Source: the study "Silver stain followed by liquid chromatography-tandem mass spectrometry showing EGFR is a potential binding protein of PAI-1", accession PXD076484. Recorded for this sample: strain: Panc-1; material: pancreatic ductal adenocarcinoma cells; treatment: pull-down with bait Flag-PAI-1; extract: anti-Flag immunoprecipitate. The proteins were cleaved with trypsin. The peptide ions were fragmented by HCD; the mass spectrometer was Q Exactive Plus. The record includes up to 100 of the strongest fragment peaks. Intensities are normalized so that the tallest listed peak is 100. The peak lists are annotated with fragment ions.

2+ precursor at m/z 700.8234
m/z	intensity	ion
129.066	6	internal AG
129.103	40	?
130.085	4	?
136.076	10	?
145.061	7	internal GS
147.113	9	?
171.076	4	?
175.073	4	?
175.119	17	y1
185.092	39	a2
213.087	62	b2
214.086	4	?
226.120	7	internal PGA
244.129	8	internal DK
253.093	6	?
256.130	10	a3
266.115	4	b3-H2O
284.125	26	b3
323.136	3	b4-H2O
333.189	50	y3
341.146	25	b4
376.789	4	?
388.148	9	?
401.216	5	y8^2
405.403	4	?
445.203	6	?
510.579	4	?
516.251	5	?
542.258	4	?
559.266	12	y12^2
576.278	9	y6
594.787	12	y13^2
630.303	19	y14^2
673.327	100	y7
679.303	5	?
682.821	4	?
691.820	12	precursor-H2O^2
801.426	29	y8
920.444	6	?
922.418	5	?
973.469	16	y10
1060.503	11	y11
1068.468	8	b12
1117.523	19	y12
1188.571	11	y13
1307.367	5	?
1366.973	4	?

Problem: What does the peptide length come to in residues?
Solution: Peptide length = 15 residues.

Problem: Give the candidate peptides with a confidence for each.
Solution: {"(+26.02)-DAAGSGDKPGADTGR": "85%", "none of these": "15%"}

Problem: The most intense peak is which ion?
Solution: Ion: y7. m/z: 673.327. Corresponds to the last 7 residues (PGADTGR), charge 1+.